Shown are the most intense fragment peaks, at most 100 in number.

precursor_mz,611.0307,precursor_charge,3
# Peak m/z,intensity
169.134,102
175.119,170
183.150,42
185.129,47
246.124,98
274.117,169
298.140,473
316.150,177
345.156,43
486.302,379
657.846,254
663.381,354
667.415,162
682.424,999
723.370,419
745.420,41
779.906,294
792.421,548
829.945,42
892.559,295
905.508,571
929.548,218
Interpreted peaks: 175.119 = y1 +R | 486.302 = y4 +PTL | 682.424 = y6 +PV | 892.559 = y8 +PL | 185.129 = b2 +LA
Possible sequences:
#1 LALNVLNNSPLPVPTLR | 0.90
Modifications: none
Share of listed intensity explained: 32%
Precursor neutral mass: 1830.070 Da
Residues whose order the peaks leave open: L1-A2, L3-S9, P10-L11, P12-V13, P14-L16

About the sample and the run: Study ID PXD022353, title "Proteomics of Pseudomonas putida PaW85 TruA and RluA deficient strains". Source organism: Pseudomonas putida KT2440. Conditions of this sample: strain: PaW85 (KT2440 isogenic); material: whole cells; genotype: rluA deletion; medium: M9 glucose + casamino acids; time: mid-log phase. Proteins were subjected to digestion with trypsin. Measurements were performed with LTQ Orbitrap XL as the instrument.